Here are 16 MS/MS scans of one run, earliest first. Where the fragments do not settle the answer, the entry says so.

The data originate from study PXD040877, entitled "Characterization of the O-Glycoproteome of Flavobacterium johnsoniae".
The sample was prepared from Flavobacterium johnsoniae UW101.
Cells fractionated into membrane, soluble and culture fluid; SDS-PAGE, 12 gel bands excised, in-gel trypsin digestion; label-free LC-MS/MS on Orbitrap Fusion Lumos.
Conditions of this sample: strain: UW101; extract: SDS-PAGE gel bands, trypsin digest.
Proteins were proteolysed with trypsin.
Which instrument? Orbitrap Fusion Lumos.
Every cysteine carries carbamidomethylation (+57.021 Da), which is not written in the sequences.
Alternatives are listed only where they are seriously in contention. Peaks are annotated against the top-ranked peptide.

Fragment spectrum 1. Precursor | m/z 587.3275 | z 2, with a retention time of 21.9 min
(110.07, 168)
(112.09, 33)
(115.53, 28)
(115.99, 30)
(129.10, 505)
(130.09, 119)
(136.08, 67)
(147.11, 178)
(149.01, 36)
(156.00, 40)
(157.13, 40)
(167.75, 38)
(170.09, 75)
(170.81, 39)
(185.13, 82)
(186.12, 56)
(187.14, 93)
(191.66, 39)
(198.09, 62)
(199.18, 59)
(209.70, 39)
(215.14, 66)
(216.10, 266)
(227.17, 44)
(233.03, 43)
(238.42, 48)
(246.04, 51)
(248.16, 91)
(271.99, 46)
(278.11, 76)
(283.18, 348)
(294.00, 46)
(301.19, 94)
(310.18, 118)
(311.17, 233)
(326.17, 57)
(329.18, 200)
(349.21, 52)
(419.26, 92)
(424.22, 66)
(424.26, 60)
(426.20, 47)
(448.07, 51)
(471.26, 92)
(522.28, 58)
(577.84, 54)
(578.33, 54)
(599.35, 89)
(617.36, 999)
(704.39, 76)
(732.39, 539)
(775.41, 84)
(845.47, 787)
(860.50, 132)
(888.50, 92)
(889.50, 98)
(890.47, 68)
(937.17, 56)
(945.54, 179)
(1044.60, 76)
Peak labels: no assignments
Putative peptide: no reliable match

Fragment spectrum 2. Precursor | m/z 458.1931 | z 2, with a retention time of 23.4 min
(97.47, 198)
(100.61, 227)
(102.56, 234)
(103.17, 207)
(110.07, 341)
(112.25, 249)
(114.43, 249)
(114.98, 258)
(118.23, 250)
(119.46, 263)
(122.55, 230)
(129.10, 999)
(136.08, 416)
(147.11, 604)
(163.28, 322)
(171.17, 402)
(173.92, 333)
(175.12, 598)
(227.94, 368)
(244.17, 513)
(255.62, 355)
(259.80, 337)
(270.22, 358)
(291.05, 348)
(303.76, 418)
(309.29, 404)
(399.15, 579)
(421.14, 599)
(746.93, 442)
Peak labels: no assignments
Putative peptide: none found

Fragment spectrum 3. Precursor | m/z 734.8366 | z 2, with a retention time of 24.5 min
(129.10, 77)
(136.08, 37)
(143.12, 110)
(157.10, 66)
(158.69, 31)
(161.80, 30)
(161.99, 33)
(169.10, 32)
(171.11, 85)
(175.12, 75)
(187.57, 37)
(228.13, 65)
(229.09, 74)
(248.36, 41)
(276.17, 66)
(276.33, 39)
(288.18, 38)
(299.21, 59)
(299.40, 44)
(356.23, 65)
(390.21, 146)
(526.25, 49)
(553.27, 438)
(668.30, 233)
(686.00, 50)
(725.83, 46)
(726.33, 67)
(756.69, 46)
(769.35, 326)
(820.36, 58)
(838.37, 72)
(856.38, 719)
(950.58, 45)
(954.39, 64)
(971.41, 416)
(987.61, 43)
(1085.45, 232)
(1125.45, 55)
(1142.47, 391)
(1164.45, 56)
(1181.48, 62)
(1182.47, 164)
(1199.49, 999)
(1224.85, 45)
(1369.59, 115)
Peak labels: no assignments
Putative peptide: unidentified

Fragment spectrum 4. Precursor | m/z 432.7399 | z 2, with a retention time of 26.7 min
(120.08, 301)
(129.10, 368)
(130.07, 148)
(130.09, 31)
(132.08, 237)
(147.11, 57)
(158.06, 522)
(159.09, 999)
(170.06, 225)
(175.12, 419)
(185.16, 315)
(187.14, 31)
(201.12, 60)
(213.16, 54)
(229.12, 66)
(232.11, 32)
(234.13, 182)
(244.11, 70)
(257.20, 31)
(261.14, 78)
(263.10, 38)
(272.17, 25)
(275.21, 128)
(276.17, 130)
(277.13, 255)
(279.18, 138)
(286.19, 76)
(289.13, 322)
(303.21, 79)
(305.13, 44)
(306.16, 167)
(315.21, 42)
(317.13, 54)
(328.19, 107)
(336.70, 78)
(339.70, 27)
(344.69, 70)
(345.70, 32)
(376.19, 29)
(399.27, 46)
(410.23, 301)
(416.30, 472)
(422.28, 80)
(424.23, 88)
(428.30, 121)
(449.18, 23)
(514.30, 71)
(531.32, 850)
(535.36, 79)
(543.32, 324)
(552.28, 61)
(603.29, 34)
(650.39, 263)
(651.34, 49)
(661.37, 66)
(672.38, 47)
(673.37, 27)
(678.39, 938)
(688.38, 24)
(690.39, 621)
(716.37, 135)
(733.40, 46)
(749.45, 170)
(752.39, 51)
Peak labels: no assignments
Putative peptide: unknown

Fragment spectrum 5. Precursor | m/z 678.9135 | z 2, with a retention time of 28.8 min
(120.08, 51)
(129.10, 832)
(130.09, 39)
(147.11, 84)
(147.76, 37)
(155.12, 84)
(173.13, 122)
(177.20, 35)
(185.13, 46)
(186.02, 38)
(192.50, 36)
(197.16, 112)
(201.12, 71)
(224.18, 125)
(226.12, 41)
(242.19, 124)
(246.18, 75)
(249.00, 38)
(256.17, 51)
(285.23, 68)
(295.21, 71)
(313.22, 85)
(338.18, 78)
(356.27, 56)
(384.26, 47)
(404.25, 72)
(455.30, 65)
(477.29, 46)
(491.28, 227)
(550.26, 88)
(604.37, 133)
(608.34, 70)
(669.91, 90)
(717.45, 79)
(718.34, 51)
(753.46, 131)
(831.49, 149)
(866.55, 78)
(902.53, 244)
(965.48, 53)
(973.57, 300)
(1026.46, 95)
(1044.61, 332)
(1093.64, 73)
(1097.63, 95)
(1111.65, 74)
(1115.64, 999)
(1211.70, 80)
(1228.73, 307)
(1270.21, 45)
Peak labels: 147.11 -> y1 +K; 1115.64 -> y10; 1228.73 -> y11 +L; 242.19 -> b2 +KL; 1097.63 -> b10; 129.10 -> y1-H2O; 130.09 -> y1-NH3; 1211.70 -> y11-NH3; 224.18 -> b2-H2O; 669.91 -> parent-H2O++
Putative peptide: KLNINSLKEGLK
Confidence: 70%

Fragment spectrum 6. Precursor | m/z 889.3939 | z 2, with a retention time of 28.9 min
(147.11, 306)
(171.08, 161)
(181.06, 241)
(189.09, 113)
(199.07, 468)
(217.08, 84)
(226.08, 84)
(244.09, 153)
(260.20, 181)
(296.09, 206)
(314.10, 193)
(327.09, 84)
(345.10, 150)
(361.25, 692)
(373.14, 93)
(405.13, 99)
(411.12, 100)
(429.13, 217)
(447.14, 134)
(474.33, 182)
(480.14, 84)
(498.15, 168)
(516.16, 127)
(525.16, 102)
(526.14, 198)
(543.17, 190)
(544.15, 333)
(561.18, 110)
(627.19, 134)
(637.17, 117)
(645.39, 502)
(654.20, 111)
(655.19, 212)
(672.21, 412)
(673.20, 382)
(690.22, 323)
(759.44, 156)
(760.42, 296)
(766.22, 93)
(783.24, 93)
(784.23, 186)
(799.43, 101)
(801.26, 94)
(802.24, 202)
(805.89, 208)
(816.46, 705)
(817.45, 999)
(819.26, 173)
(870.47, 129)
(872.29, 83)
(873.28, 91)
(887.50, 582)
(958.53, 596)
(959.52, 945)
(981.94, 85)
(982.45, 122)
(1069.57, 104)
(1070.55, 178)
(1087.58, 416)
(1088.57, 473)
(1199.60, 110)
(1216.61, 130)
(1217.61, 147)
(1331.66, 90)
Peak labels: no assignments
Putative peptide: no reliable match

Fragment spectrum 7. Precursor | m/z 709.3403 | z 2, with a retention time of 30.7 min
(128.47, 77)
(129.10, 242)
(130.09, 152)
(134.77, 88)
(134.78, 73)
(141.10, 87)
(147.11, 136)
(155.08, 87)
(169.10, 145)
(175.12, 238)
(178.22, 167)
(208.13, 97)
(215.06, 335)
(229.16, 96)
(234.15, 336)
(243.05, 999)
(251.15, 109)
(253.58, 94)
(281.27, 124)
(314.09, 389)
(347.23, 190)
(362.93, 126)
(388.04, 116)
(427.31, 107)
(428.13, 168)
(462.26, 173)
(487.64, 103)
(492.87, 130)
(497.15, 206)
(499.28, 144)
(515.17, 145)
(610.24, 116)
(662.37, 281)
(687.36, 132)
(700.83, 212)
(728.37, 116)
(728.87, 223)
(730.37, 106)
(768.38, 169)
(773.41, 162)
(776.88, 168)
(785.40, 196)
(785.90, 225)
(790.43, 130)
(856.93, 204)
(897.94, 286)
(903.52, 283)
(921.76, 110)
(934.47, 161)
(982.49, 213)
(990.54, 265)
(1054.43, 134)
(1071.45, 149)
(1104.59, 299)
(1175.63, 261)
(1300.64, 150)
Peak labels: no assignments
Putative peptide: no reliable match

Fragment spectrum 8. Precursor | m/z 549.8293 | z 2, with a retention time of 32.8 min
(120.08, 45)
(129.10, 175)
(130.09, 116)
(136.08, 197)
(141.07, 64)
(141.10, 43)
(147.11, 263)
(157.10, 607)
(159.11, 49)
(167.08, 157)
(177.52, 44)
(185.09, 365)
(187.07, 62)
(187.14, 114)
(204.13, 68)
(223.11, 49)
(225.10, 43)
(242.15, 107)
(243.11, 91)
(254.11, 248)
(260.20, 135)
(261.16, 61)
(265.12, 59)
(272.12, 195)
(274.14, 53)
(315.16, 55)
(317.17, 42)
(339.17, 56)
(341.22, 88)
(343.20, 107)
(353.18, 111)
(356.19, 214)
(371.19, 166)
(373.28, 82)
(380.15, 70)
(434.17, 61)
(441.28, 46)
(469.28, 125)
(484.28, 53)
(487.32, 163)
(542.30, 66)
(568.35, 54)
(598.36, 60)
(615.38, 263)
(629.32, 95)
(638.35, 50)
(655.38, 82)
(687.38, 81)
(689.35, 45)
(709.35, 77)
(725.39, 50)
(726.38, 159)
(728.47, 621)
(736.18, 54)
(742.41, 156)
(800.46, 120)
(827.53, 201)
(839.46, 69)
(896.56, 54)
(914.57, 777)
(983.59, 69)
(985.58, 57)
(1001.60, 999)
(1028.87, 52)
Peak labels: 147.11 -> y1 +K; 260.20 -> y2 +I; 373.28 -> y3 +I; 487.32 -> y4 +N; 615.38 -> y5 +Q; 728.47 -> y6 +I; 827.53 -> y7 +V; 914.57 -> y8 +S; 1001.60 -> y9 +S; 185.09 -> b2 +PS; 272.12 -> b3 +S; 371.19 -> b4 +V; 484.28 -> b5 +I; 726.38 -> b7 +QN; 839.46 -> b8 +I; 129.10 -> y1-H2O; 130.09 -> y1-NH3; 598.36 -> y5-NH3; 896.56 -> y8-H2O; 983.59 -> y9-H2O; 167.08 -> b2-H2O; 254.11 -> b3-H2O; 353.18 -> b4-H2O; 709.35 -> b7-NH3; 157.10 -> a2; 343.20 -> a4; 242.15 -> int(IQ); 243.11 -> int(QN); 274.14 -> int(SSV); 341.22 -> int(VIQ); 356.19 -> int(IQN); 469.28 -> int(IQNI)
Putative peptide: PSSVIQNIIK
Confidence: 90%
Error: -0.4 ppm
Backbone bonds with an ion: 9 of 9

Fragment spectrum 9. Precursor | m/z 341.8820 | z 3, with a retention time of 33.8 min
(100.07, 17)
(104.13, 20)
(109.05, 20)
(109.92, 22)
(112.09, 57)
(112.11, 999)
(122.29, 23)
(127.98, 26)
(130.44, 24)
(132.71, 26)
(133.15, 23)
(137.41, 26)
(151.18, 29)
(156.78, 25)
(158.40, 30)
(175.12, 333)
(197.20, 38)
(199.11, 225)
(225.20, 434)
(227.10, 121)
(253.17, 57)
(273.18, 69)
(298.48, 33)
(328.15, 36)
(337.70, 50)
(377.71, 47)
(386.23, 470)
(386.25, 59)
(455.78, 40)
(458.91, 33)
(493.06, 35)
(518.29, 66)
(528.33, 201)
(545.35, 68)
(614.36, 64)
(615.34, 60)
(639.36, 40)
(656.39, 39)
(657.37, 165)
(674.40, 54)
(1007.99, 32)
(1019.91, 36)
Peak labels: no assignments
Putative peptide: unknown

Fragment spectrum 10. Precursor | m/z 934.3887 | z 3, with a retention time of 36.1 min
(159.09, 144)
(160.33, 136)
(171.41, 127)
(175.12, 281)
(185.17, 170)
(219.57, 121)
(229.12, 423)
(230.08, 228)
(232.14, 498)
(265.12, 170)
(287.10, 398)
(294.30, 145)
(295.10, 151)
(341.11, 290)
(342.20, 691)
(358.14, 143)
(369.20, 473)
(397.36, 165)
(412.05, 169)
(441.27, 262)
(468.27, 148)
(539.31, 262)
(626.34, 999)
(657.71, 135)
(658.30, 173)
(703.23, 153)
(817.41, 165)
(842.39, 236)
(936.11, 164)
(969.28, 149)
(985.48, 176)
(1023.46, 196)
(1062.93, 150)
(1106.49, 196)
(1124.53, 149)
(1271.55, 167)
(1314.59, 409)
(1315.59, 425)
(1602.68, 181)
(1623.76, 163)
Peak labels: no assignments
Putative peptide: unassigned

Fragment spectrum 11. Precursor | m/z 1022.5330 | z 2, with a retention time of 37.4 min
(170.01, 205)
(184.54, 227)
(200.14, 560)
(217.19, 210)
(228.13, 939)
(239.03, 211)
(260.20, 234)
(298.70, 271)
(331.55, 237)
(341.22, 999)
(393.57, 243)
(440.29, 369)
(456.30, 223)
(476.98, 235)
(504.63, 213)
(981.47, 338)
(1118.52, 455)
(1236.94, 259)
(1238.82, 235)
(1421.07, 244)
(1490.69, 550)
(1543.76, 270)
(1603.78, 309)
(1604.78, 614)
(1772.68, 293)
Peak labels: 981.47 -> y9; 1118.52 -> y10 +H; 1490.69 -> y14; 1603.78 -> y15 +I; 228.13 -> b2 +NI; 341.22 -> b3 +L; 440.29 -> b4 +V; 200.14 -> a2; 1604.78 -> y15 iso1
Putative peptide: NILVIGSEVHSTGLDMTTR via the M+1 peak
Confidence: 90%
Backbone bonds with an ion: 6 of 18

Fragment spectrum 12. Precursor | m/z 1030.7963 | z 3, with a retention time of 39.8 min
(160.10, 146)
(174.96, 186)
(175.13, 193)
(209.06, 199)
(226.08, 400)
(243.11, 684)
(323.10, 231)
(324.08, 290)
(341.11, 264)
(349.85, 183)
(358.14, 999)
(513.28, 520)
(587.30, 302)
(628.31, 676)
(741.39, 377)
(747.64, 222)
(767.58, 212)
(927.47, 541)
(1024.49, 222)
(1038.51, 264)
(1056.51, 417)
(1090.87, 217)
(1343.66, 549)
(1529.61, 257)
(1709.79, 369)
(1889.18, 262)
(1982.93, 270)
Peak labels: no assignments
Putative peptide: none found
Seems to contain ions of: NQDMAYNGTITTADSYSSIEWLDHSAAK [z=3] - 243.11 -> b2; 358.14 -> b3; 513.28 -> y5; 628.31 -> y6; 741.39 -> y7; 927.47 -> y8; 1056.51 -> y9; 1343.66 -> y12

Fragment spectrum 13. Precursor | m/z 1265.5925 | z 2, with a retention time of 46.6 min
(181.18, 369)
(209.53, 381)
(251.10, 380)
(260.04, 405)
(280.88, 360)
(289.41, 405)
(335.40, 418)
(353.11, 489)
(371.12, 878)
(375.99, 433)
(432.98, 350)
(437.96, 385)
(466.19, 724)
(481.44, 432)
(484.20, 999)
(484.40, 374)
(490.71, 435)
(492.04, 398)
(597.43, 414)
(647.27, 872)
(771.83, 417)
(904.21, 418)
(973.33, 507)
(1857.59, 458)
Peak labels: no assignments
Putative peptide: none found

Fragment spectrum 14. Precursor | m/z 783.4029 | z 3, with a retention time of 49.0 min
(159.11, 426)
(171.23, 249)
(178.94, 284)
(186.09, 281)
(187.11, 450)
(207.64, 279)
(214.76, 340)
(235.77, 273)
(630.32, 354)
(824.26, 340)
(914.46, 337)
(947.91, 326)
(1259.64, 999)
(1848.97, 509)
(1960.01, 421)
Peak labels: no assignments
Putative peptide: no peptide assigned

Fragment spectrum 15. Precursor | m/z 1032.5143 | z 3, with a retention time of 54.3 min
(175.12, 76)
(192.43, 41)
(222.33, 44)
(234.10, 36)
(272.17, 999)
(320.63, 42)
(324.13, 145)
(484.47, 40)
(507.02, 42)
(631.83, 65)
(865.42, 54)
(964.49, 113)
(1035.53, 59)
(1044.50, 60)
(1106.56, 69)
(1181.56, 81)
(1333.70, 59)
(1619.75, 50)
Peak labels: no assignments
Putative peptide: unidentified

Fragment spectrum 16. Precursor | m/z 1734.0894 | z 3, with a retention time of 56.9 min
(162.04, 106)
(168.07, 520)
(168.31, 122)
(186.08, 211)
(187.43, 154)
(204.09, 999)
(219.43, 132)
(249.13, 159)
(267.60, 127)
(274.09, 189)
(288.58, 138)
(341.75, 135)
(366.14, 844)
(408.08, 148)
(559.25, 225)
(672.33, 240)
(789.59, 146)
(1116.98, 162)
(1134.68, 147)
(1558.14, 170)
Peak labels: no assignments
Putative peptide: no confident match